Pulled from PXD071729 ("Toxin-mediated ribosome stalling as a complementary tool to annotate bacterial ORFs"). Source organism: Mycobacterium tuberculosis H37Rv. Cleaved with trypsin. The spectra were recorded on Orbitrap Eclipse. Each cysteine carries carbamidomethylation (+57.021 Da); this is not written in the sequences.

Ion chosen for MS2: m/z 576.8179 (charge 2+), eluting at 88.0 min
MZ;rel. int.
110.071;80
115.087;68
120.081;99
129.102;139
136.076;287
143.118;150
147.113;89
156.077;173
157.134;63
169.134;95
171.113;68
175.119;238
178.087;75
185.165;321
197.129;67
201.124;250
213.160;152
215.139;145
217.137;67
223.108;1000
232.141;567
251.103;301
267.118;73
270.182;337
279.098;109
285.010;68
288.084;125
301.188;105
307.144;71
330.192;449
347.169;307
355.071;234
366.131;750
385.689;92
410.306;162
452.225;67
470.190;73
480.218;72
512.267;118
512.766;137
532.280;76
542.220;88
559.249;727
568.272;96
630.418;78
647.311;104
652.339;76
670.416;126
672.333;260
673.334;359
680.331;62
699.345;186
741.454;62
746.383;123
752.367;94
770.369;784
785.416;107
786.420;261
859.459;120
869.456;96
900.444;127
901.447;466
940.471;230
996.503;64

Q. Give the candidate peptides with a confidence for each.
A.
1) VLGIPQEDGPK	almost certain, 99%

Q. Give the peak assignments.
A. 147.113 = y1 | 301.188 = y3 | 770.369 = y7 | 385.689 = y7++ | 940.471 = y9 | 213.160 = b2 | 270.182 = b3 | 129.102 = y1-H2O | 185.165 = a2
Likely interfering peptide: SYDILPDDGR, 2+, precursor 575.77. Ions: 175.119 = y1 | 232.141 = y2 | 251.103 = b2 | 347.169 = y3 | 366.131 = b3 | 559.249 = y5 | 672.333 = y6 | 785.416 = y7 | 900.444 = y8